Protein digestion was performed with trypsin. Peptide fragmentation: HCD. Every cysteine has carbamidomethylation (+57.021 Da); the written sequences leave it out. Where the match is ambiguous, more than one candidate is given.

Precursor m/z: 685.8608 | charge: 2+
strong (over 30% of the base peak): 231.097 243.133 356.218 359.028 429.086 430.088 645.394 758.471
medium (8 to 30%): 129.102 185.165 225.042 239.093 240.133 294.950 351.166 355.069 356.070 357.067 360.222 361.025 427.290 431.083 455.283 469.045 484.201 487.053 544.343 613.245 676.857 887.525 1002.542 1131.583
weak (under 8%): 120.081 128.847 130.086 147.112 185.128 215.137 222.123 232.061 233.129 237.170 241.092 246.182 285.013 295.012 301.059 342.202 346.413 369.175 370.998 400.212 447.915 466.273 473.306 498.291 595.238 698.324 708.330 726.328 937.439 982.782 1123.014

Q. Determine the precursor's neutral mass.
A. 1369.707 Da, obtained as 2 × (m/z − 1.00728).

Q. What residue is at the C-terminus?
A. Lysine, written K.

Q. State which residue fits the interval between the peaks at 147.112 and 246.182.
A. The gap equals 99.070 and corresponds to valine (V), which has a residue mass of 99.068.

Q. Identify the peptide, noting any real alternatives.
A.
1. [-17.0265]-QKEDELTALNVK (confidence 99%)

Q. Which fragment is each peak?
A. 645.39 = y(6), 758.47 = y(7), 129.10 = y(1)-H2O, 544.34 = y(5), 240.13 = b(2), 360.22 = y(3), 1002.54 = y(9), 1131.58 = y(10), 484.20 = b(4), 351.17 = b(3)-H2O, 676.86 = prec-H2O 2+, 613.25 = b(5), 369.18 = b(3), 726.33 = b(6), 147.11 = y(1), 473.31 = y(4), 595.24 = b(5)-H2O, 130.09 = y(1)-NH3, 246.18 = y(2), 222.12 = b(2)-H2O

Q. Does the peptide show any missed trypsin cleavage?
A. n = 1; after K2.